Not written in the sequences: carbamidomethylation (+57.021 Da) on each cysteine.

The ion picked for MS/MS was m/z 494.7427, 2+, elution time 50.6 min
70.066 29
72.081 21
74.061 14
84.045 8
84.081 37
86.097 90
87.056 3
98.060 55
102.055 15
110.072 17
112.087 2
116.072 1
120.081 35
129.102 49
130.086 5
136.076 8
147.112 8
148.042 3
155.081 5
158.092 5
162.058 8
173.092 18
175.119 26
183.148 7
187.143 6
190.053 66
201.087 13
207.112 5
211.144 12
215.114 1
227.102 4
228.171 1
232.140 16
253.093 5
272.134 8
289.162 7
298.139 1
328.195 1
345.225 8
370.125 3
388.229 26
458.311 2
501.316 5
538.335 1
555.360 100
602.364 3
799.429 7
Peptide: (ac)-M(ox)EDPLIGR
Probability: 99%
Close rivals: nothing close
Mods: acetylation on the N-terminus and oxidation on M1 | Molecular formula: C41H69N11O15S | Calculated monoisotopic mass: 987.4695 Da | Mass error: +1.3 ppm | Bonds covered: 6 of 7 | Observed mass: 987.471 Da | Order not shown by the fragments: E2-D3
Identified fragments: immonium P = 70.07; immonium E-H2O = 84.05; immonium L/I = 86.10; immonium E = 102.06; immonium R-NH3 = 112.09; y1-NH3 = 158.09; a1 = 162.06; y1 = 175.12; internal PL-CO = 183.15; b1 = 190.05; internal PL = 211.14; y2-NH3 = 215.11; y2 = 232.14; y3-NH3 = 328.20; y3 = 345.23; b3-CH4SO = 370.13; y4 = 458.31; y5-NH3 = 538.34; y5 = 555.36; y7 = 799.43

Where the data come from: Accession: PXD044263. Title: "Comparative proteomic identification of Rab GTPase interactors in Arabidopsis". This sample is of Arabidopsis thaliana origin. Recorded for this sample: strain: Col-0; material: roots; treatment: naphthyl acetic acid; dose: 5 µM; time: 3 days after treatment (17 days growth); medium: 0.3x Murashige and Skoog, 1% sucrose, liquid; extract: anti-GFP co-immunoprecipitation of crosslinked microsomes. enzyme=trypsin. MS used: Q Exactive.